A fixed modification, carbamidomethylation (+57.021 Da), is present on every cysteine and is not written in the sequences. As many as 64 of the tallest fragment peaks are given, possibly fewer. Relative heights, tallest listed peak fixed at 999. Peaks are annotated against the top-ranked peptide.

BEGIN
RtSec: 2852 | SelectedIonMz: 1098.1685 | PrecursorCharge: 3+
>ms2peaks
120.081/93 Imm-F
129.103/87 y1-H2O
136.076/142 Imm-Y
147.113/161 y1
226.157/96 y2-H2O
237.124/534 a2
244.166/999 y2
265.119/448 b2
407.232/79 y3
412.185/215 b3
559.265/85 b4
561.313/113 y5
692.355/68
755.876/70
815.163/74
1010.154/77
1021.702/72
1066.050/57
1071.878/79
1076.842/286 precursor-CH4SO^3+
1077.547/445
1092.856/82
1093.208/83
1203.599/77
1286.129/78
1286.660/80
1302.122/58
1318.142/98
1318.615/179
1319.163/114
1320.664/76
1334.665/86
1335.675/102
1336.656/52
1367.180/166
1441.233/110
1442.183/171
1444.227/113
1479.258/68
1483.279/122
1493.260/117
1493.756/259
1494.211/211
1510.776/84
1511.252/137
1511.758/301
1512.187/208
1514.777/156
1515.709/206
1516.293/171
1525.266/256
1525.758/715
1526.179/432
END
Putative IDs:
1. TYFFVNDQFWRYDNQRQFM(+15.99)EPGYPK: 90%
Chemical formula: C154H206N38O42S; Precursor error: -1.1 ppm; From protein: Neutrophil collagenase (MMP8, P22894); Position in protein: 387-411; Species: Homo sapiens

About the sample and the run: Sample origin: Homo sapiens. Proteolysis: trypsin. Fragmentation method: HCD.